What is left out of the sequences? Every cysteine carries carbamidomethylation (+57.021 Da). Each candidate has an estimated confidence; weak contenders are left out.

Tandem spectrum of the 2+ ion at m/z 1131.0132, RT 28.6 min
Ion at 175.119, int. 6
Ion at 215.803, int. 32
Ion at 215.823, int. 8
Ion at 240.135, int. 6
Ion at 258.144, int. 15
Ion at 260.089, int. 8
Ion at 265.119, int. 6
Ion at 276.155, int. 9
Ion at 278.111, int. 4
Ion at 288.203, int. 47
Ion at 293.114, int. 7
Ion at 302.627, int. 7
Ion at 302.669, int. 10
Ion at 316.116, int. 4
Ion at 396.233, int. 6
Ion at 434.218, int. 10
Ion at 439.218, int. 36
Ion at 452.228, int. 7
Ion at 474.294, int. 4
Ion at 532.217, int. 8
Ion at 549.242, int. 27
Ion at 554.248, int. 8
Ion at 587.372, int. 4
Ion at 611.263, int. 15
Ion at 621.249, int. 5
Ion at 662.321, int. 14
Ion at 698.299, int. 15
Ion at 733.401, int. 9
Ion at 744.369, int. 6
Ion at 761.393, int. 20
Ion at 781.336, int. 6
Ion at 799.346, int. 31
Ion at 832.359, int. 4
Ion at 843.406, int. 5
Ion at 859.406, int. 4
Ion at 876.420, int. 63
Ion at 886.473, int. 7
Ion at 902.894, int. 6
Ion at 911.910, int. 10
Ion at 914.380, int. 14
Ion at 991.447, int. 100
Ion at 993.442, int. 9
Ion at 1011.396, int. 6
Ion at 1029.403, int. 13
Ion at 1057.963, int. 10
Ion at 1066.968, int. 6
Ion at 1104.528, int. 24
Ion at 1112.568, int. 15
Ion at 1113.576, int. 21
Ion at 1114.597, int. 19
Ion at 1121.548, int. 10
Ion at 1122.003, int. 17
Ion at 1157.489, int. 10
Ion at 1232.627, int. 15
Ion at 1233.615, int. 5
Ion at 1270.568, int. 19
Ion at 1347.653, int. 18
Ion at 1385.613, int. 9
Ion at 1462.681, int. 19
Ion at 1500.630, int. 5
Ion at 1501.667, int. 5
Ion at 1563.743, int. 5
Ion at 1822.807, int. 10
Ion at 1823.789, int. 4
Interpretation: YNRDLVDDIKDDTSGDYEK
ID confidence: 0.99
Backbone bonds with an ion: 17 of 18; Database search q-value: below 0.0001; Species: Echinococcus multilocularis; Precursor neutral mass: 2260.012 Da; Stretches of unproven order: Y1-N2
Assignments:
258.144 → y2-H2O
260.089 → internal-SGD
265.119 → internal-YE-CO
276.155 → y2
278.111 → b2
293.114 → internal-YE
434.218 → b3
439.218 → y3
532.217 → b4-NH3
549.242 → b4
554.248 → y4
611.263 → y5
662.321 → b5
698.299 → y6
733.401 → a6
744.369 → b6-NH3
761.393 → b6
781.336 → y7-H2O
799.346 → y7
859.406 → b7-NH3
876.420 → b7
902.894 → b16-H2O++
911.910 → b16++
914.380 → y8
991.447 → b8
993.442 → b17++
1011.396 → y9-H2O
1029.403 → y9
1057.963 → b18++
1104.528 → b9
1122.003 → precursor-H2O++
1157.489 → y10
1232.627 → b10
1270.568 → y11
1347.653 → b11
1385.613 → y12
1462.681 → b12
1500.630 → y13
1563.743 → b13
1822.807 → b16

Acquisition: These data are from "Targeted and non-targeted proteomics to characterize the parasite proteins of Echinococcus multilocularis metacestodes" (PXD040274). The analysed material came from Echinococcus multilocularis. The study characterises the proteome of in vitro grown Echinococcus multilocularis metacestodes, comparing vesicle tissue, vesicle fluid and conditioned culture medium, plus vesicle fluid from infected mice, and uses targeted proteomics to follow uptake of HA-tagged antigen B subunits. Conditions of this sample: material: metacestode vesicle tissue; method: nanoLC C18, Q Exactive, data-dependent label-free. Enzyme used for proteolysis: trypsin. The fragments were produced by HCD.